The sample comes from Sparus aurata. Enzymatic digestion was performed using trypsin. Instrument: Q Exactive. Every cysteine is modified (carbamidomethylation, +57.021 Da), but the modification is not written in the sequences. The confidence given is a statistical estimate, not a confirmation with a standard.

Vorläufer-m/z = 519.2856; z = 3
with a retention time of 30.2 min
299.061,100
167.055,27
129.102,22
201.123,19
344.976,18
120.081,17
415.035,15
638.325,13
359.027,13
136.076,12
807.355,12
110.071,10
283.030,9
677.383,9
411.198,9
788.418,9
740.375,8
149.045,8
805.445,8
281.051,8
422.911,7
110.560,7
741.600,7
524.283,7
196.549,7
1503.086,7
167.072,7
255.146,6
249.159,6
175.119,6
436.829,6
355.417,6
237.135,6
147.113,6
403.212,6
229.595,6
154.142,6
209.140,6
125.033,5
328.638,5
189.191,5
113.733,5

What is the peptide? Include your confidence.
HVSSLNIQLSDSKK
Confidence in the match: 99%
Close rivals: -

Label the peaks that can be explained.
immonium H	110.071
y1-H2O	129.102
y1	147.113
a2	209.140
b2	237.135
b4	411.198
b5	524.283
b6	638.325
y6	677.383
y7-NH3	788.418
y7	805.445

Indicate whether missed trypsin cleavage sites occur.
1 skipped, after K13.

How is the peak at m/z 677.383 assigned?
Assignment for m/z 677.383: y6, i.e. the last 6 residues (LSDSKK), charge 1+.

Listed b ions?
b2, b4, b5 and b6.

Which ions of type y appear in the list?
y1, y6 and y7.